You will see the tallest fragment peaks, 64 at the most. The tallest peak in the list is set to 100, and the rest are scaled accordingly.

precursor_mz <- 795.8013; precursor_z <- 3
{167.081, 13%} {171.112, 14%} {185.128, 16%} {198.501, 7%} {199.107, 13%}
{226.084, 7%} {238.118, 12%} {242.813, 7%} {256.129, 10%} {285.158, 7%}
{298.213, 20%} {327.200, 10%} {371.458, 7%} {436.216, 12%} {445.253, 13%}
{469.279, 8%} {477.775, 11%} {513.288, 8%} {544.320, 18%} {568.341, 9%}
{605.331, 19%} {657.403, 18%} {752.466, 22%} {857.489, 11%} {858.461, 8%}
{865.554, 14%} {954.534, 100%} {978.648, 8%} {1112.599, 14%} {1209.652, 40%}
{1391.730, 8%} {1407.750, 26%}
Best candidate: ALLLQNVLIPTPSAPAELVAQAR
Match probability: 0.99
Mods: none; Molecular formula: C108H185N29O31; Calculated mass: 2384.3791 Da; Error: +1.2 ppm; Bond coverage: 13 of 22; Protein: PCI domain-containing protein (ASPBRDRAFT_43474, A0A1L9UKM1); Position in protein: 34-56; Measured neutral mass: 2384.382 Da; Order taken from the database: A1-L2, L4-V7, P10-T11, A16-E17, A20-R23
Fragment assignments: internal VA at 171.112; b2 at 185.128; internal PT at 199.107; internal PSA-H2O at 238.118; internal PSA at 256.129; b3 at 298.213; internal NVL at 327.200; y4 at 445.253; internal LLQN at 469.279; y9^2 at 477.775; y10^2 at 513.288; y5 at 544.320; y12^2 at 605.331; y6 at 657.403; b7 at 752.466; y8 at 857.489; b8 at 865.554; y9 at 954.534; b9 at 978.648; y11 at 1112.599; y12 at 1209.652; y14 at 1407.750

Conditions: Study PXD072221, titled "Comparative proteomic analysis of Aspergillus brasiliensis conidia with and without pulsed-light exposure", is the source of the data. This sample is of Aspergillus brasiliensis CBS 101740 origin. Conditions of this sample: strain: CBS 101740; material: conidia; treatment: pulsed light; dose: 1.24 J/cm2. Protease used: trypsin. MS instrument: Q Exactive HF.